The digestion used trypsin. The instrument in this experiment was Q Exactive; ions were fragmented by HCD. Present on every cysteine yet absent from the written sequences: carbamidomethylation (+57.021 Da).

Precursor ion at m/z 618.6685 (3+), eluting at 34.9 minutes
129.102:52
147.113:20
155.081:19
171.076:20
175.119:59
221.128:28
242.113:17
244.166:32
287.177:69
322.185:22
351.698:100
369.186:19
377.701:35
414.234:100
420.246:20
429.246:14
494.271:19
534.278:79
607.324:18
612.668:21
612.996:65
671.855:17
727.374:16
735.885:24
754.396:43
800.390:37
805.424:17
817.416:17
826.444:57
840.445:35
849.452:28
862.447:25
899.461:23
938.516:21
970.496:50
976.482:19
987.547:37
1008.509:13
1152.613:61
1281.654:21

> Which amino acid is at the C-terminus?
The residue is arginine (R).

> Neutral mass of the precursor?
That works out to 1852.984 Da: (m/z − 1.00728) × 3.

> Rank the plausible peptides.
LNRQNQIAVDEIRER
Certainty: very high, 99%

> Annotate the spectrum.
y1+: 175.119
y4++: 287.177
y5++: 351.698
y6+: 817.416
y11++: 671.855
y12++: 735.885
b6+: 754.396
b6++: 377.701
b8+: 938.516
b10+: 1152.613
b11+: 1281.654
b14++: 840.445
y6-NH3+: 800.390
y7-NH3+: 899.461
y8-NH3+: 970.496
y12-NH3++: 727.374
y13-NH3++: 805.424
y14-NH3++: 862.447
b6-NH3++: 369.186
parent-H2O+++: 612.668
parent-NH3+++: 612.996

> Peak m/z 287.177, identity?
m/z: 287.177 | Ion: y4++ | Description: the last 4 residues (IRER), charge 2+

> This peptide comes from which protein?
Myeloperoxidase (MPO, P05164), residues 557 to 571.

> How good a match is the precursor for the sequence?
Calculated m/z 618.6695 implies an error of -1.7 ppm.

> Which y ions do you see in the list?
y1, y4, y5, y6, y11 and y12.